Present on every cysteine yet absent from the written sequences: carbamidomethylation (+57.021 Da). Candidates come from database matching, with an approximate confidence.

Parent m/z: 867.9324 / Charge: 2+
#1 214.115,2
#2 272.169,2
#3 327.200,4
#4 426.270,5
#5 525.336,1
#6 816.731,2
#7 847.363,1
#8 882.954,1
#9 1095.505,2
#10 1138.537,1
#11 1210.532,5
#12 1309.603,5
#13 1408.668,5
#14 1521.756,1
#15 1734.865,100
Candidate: NVLVVDDITDTGQSMK
Conf.: 90%
Mods: none
Theoretical neutral mass: 1733.8506 Da
Intensity explained: 95%
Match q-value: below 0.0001
Peak annotations: [(1734.865, "precursor+"), (1210.532, "y11+"), (426.270, "b4+"), (1309.603, "y12+"), (1408.668, "y13+"), (327.200, "b3+"), (214.115, "b2+"), (1095.505, "y10+"), (1521.756, "y14+"), (525.336, "b5+")]

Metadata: Sample organism: Cuniculiplasma divulgatum. The study asks how the acidophilic archaeon Cuniculiplasma divulgatum responds to a short cold shock. Triplicate exponential cultures grown at 37 °C were split; one half was placed at 0 °C for 3 h while the other half stayed at 37 °C, and intracellular proteomes were compared by label-free quantification. Experimental condition: strain: S5 (JCM 30642T); material: cells; medium: modified DSMZ medium 88. Digestion of the proteins employed trypsin.